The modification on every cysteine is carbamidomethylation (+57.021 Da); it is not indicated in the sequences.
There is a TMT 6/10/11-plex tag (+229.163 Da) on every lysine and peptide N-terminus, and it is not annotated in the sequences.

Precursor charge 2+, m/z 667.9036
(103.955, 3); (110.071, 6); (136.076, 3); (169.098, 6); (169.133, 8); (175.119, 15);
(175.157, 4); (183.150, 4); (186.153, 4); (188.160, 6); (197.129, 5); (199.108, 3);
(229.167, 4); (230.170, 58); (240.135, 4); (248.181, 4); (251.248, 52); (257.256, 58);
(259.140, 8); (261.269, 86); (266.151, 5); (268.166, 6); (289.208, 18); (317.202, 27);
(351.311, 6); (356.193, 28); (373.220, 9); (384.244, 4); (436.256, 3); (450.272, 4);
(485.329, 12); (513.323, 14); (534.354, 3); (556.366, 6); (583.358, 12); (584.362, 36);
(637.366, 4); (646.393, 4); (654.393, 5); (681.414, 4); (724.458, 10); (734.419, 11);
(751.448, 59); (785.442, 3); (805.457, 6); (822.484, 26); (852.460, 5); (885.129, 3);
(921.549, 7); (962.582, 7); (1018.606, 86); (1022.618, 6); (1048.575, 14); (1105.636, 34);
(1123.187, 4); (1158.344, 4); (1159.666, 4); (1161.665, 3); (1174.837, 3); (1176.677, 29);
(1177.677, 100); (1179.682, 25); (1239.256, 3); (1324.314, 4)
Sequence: SPVAPAPLPTR (99%)
Modifications: only the fixed ones
Molecular formula: C58[13C]4H104N15[15N]O16
Theoretical neutral mass: 1333.7921 Da
Matched intensity: 47%
Cleavages seen: 8 of 10
Protein match: RNA-binding protein 4 (MGAL_10B054948, A0A8B6F942)
Order not fixed by the main ion series: P7-L8, P9-T10
Matched peaks: y1 (175.119), y3 (373.220), y5 (583.358), y6 (654.393), y7 (751.448), y8 (822.484), y9 (921.549), y10 (1018.606), b1 (317.202), b3 (513.323), b4 (584.362), b5 (681.414), b8 (962.582), y2-NH3 (259.140), y3-NH3 (356.193), y6-NH3 (637.366), y7-NH3 (734.419), y8-NH3 (805.457), a1 (289.208), a3 (485.329), a4 (556.366), internal-APA (240.135), internal-PAP (266.151), internal-PVA (268.166), internal-PVAPA (436.256), whole tag (230.170)

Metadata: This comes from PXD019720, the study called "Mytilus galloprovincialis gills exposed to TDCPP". Species sampled: Mytilus galloprovincialis. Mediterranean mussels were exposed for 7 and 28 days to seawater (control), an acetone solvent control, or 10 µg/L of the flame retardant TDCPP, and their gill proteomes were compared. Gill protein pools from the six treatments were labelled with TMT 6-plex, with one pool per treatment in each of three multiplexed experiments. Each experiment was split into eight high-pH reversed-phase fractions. Conditions of this sample: run type: fraction series; material: gills; mixed conditions: control, solvent control (acetone) and TDCPP 10 µg/L at 7 and 28 days; extract: high pH reversed-phase peptide fraction; fraction: fraction 6. Enzyme: trypsin. The mass spectrometer was LTQ Orbitrap Elite.